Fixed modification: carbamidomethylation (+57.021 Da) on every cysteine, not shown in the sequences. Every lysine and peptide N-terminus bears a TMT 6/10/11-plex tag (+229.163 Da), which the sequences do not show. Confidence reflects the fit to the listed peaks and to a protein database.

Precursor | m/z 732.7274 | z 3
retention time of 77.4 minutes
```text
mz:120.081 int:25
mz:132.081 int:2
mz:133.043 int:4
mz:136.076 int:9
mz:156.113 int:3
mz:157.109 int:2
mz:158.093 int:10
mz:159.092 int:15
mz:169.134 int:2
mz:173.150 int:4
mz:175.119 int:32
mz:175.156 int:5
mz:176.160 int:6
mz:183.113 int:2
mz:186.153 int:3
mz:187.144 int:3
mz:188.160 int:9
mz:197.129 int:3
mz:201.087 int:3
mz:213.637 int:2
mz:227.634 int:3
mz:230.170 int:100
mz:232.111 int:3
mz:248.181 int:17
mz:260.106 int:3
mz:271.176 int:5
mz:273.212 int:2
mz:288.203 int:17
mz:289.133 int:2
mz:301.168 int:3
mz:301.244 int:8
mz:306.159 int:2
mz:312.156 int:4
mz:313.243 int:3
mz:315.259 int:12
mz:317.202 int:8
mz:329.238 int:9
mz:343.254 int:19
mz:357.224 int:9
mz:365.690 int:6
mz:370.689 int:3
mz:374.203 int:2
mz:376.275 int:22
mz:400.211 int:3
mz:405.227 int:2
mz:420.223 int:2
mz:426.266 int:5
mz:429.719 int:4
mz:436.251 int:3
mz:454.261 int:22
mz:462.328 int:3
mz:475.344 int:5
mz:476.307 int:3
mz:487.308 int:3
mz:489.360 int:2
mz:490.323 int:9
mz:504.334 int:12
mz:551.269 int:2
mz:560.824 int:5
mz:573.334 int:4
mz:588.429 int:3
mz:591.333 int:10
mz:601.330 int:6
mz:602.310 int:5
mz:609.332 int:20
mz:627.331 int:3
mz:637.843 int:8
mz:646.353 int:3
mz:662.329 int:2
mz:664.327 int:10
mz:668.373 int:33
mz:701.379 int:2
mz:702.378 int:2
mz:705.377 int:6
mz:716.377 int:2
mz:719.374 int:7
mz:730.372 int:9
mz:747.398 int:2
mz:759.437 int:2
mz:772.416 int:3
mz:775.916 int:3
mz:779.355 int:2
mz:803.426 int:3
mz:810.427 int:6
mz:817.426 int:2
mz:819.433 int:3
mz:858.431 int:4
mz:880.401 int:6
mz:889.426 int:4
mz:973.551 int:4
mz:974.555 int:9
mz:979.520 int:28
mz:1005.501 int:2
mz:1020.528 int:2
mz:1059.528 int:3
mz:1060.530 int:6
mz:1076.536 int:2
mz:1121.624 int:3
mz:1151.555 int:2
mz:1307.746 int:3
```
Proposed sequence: VFDKDGN(-17.03)GYISAAELR
Match confidence: very likely, 90%
Runners-up: none
Formula: C93[13C]8H156N22[15N]2O30; Calculated monoisotopic mass: 2195.1628 Da; Mass error: -1.1 ppm; Matched intensity: 44%; Order not shown by the fragments: K4-G6, A12-E14
Annotation: [(120.081, "immonium F"), (136.076, "immonium Y"), (157.109, "y1-H2O"), (158.093, "y1-NH3"), (175.119, "y1"), (230.170, "tag ion"), (271.176, "y2-NH3"), (288.203, "y2"), (301.244, "a1"), (329.238, "b1"), (476.307, "b2"), (560.824, "b6(2+)"), (591.333, "b3"), (609.332, "b7(2+)"), (627.331, "internal KDGN(-17.03)"), (637.843, "b8(2+)"), (646.353, "y6"), (719.374, "b9(2+)"), (759.437, "y7"), (775.916, "b10(2+)"), (803.426, "y13(2+)"), (810.427, "b11-H2O(2+)"), (819.433, "b11(2+)"), (979.520, "y9"), (1076.536, "y10")]

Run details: The sample derives from Mus musculus. Sample details: material: liver. Enzyme: trypsin. Spectrometer: Q Exactive HF.